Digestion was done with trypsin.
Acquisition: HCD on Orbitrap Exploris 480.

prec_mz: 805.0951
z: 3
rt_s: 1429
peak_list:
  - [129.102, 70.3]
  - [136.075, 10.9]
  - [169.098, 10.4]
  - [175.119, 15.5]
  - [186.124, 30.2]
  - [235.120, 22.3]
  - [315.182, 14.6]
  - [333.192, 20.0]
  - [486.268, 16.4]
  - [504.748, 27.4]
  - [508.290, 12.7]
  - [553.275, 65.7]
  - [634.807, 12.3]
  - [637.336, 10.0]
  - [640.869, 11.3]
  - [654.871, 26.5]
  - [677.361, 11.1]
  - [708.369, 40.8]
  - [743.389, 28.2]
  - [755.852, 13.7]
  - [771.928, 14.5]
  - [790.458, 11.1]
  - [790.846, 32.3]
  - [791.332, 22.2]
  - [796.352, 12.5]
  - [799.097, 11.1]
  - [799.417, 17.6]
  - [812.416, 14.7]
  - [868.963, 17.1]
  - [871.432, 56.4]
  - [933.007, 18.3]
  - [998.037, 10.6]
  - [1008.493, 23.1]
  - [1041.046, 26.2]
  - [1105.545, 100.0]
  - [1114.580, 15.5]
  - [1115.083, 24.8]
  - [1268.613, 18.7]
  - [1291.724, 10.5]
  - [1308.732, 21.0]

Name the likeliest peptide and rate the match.
GKFSEKLLNKYPHYAEAYVR, very strong

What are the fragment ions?
175.119 [y1] | 508.290 [y4] | 637.336 [y5] | 708.369 [y6] | 871.432 [y7] | 1008.493 [y8] | 504.748 [y8 2+] | 1105.545 [y9] | 553.275 [y9 2+] | 1268.613 [y10] | 634.807 [y10 2+] | 812.416 [y13 2+] | 868.963 [y14 2+] | 933.007 [y15 2+] | 1041.046 [y17 2+] | 1114.580 [y18 2+] | 743.389 [y18 3+] | 186.124 [b2] | 333.192 [b3] | 677.361 [b6] | 1308.732 [b11] | 654.871 [b11 2+] | 771.928 [b13 2+] | 169.098 [b2-NH3] | 315.182 [b3-H2O] | 799.097 [precursor-H2O 3+] | 799.417 [precursor-NH3 3+] | 235.120 [internal PH] | 136.075 [Y immonium] | 1115.083 [y18 2+ isotope]